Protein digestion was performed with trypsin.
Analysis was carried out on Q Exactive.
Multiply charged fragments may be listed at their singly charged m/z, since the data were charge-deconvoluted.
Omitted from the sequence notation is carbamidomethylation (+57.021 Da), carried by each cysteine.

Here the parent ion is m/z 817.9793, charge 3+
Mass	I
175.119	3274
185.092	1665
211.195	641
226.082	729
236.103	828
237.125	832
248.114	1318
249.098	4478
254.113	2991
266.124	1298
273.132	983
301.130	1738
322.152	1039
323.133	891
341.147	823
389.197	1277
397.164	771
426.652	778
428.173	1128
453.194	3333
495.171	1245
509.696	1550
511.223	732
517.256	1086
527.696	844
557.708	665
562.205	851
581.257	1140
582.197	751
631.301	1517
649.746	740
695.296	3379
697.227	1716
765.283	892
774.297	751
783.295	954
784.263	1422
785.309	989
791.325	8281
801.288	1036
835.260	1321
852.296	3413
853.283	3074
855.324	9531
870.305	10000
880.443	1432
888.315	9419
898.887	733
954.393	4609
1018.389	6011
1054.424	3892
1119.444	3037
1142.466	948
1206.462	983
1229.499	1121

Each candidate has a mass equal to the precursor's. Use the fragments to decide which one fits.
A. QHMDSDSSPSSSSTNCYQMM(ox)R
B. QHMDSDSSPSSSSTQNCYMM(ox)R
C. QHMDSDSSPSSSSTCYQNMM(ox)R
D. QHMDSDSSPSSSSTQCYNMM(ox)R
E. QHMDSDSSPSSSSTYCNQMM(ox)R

QHMDSDSSPSSSSTYCNQMM(ox)R (E). Matched b and y ions stand at 12 for A, 11 for B, 12 for C, 11 for D and 15 for E.

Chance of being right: 0.85
Not ruled out: QHMDSDSSPSSSSTYCNQM(ox)MR 0.15
Marked peaks for the leading candidate: y1+ (175.119), y2+ (322.152), y3+ (453.194), y4+ (581.257), y5+ (695.296), y6+ (855.324), y6++ (428.173), y7+ (1018.389), y7++ (509.696), y8+ (1119.444), y9+ (1206.462), b2+ (266.124), b3+ (397.164), b7+ (801.288), b8+ (888.315), y3-CH4SO+ (389.197), y4-CH4SO+ (517.256), y5-CH4SO+ (631.301), y6-CH4SO+ (791.325), y7-CH4SO+ (954.393), y9-CH4SO+ (1142.466), y10-CH4SO+ (1229.499), y13-NH3++ (774.297), b2-H2O+ (248.114), b2-NH3+ (249.098), b4-NH3+ (495.171), b5-NH3+ (582.197), b6-NH3+ (697.227), b7-NH3+ (784.263), b8-H2O+ (870.305), b10-H2O++ (527.696), internal SP (185.092)